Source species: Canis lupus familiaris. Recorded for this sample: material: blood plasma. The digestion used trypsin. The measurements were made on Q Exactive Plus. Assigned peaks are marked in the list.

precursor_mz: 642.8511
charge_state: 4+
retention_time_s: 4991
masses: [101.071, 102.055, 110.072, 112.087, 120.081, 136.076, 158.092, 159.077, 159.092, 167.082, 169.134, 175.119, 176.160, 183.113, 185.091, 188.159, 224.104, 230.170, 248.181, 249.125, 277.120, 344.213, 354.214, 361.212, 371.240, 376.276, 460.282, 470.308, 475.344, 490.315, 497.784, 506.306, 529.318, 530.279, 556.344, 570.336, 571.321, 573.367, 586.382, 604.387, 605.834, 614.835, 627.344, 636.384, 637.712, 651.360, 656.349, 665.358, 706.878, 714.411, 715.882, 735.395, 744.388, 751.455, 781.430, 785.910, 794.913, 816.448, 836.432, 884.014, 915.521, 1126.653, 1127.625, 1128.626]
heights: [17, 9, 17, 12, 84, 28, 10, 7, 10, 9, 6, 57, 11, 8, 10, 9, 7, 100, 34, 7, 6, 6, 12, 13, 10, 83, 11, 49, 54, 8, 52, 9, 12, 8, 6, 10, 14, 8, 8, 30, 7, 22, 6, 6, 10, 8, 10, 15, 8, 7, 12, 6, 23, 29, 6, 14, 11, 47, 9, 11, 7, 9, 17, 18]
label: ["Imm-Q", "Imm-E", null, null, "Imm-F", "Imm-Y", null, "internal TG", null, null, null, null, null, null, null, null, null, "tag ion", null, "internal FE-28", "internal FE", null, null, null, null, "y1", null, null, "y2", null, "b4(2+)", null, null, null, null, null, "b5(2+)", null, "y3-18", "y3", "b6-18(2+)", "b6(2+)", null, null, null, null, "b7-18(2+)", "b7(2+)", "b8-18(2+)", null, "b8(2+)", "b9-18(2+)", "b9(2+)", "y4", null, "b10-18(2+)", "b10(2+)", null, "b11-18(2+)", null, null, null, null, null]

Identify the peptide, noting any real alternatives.
(tmt)-YK(tmt)EDFSTTGTTQFEVK(tmt) - firm, 99%